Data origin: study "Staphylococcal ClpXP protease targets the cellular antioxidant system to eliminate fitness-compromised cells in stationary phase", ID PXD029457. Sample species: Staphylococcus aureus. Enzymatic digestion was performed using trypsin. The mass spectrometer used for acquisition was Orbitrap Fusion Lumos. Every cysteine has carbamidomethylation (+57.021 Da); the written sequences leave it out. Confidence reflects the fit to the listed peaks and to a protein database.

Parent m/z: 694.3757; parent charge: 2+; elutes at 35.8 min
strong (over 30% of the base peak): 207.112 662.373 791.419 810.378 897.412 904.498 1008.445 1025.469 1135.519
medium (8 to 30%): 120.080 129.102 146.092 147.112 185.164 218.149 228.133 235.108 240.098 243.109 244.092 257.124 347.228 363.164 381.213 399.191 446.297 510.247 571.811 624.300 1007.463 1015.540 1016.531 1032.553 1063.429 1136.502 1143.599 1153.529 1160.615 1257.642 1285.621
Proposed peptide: LNQQLETDVSLK [99%]
PTMs: none
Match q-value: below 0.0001
Neutral mass: 1386.737 Da
Ion assignments: 147.112 is y1; 347.228 is y3; 446.297 is y4; 662.373 is y6; 791.419 is y7; 904.498 is y8; 1032.553 is y9; 1160.615 is y10; 228.133 is b2; 129.102 is y1-H2O; 1015.540 is y9-NH3; 1143.599 is y10-NH3; 571.811 is y10-H2O^2; 1257.642 is y11-NH3